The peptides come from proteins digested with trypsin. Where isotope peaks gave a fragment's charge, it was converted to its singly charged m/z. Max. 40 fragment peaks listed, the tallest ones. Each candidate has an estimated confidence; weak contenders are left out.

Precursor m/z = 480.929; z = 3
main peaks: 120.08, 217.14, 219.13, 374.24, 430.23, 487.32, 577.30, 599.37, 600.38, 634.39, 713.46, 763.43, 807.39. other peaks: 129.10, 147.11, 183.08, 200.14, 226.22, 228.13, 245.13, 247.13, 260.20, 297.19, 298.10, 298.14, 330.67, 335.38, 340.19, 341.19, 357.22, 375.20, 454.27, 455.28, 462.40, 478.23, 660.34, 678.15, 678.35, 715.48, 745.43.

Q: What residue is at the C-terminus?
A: That is lysine (K).

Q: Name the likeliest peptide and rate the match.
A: KSVDFTEFLNIK
Assignment confidence: 99%

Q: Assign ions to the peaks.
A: 120.08 (imm(F)) | 129.10 (y1-H2O) | 147.11 (y1) | 200.14 (int LN-CO) | 228.13 (int LN) | 260.20 (y2) | 297.19 (b3-H2O) | 330.67 (b6-H2O++) | 357.22 (y3-NH3) | 374.24 (y3) | 375.20 (int FLN) | 430.23 (b4) | 487.32 (y4) | 577.30 (b5) | 634.39 (y5) | 660.34 (b6-H2O) | 678.35 (b6) | 745.43 (y6-H2O) | 763.43 (y6) | 807.39 (b7)

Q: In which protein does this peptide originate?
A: SFRICE_016220 (SFRICE_016220, A0A2H1W2I8, Spodoptera frugiperda), residues 51 to 62 (shared; other genes: 2).

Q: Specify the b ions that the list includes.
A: b4, b5, b6 and b7.

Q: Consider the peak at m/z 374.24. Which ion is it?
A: At m/z 374.24 the ion is y3, which denotes the last 3 residues (NIK), charge 1+.

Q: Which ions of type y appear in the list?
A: y1, y2, y3, y4, y5 and y6.